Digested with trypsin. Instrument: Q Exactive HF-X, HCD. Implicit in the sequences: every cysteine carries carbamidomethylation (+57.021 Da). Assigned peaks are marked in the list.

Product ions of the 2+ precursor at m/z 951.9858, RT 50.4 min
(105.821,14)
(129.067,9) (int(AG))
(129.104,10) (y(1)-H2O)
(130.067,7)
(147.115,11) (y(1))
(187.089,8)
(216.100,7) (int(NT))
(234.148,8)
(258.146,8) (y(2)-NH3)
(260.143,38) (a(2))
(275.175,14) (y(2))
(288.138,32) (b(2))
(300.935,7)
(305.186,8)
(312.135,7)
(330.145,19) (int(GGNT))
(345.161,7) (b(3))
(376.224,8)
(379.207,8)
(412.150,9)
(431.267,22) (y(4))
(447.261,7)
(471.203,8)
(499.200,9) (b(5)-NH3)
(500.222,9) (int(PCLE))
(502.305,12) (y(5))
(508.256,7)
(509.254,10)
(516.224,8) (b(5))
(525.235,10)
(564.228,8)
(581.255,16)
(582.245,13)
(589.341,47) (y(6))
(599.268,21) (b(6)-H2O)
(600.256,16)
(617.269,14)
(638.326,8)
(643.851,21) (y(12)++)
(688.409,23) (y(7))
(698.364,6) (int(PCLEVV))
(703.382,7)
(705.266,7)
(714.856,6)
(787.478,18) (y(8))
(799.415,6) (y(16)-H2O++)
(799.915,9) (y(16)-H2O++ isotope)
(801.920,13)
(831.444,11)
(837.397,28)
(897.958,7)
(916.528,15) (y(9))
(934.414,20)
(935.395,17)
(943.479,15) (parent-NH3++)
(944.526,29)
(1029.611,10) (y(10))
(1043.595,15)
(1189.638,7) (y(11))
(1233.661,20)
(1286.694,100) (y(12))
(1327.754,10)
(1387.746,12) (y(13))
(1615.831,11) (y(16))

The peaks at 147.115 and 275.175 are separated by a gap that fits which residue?
They sit 128.060 apart, and that matches glutamine (Q) (residue mass 128.059).

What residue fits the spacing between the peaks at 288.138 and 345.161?
The step is 57.023; glycine (G) has residue mass 57.021 and matches it.

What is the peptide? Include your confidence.
TWGGNTPCLEVVSAGVQK (0.99)

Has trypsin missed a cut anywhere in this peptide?
No.

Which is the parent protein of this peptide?
Cof-type HAD-IIB family hydrolase (RAK27_17355, A0AAW9K3S6, Carnobacterium maltaromaticum), residues 178 to 195.

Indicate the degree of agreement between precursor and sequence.
A theoretical m/z of 951.9726 puts the error at +13.9 ppm.